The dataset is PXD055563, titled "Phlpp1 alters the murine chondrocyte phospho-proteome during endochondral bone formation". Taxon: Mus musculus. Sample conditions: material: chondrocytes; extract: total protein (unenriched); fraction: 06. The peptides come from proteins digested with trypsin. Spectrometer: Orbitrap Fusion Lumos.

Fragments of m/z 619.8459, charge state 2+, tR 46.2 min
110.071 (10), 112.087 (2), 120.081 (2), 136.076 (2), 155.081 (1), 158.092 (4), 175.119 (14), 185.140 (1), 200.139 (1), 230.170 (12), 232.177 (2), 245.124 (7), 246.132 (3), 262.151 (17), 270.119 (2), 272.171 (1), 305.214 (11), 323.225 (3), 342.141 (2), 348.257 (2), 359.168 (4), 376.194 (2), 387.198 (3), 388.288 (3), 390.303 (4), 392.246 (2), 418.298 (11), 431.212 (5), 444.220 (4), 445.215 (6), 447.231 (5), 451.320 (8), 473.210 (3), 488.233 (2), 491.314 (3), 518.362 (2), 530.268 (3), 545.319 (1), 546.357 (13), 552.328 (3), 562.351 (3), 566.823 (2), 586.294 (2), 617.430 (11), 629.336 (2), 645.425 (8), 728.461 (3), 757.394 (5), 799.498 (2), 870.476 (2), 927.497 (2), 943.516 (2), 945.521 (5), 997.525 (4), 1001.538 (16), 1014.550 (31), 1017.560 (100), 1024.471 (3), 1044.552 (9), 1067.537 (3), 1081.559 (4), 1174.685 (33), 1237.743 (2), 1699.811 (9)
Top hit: (tmtpro)-LQVM(ox)ANSR, 99%
Error: -0.1 ppm
Intensity explained: 29%
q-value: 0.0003
Taxon: Mus musculus
Stretches of unproven order: none
Peak assignments: 175.12 = y1 +R, 262.15 = y2 +S, 376.19 = y3 +N, 447.23 = y4 +A, 418.30 = b1 +(tmtpro)-L, 546.36 = b2 +Q, 645.43 = b3 +V, 158.09 = y1-NH3, 245.12 = y2-NH3, 359.17 = y3-NH3, 530.27 = y5-CH4SO, 629.34 = y6-CH4SO, 757.39 = y7-CH4SO, 728.46 = b4-CH4SO, 799.50 = b5-CH4SO, 390.30 = a1, 518.36 = a2, 617.43 = a3, 112.09 = imm. R-NH3, 305.21 = cleaved tag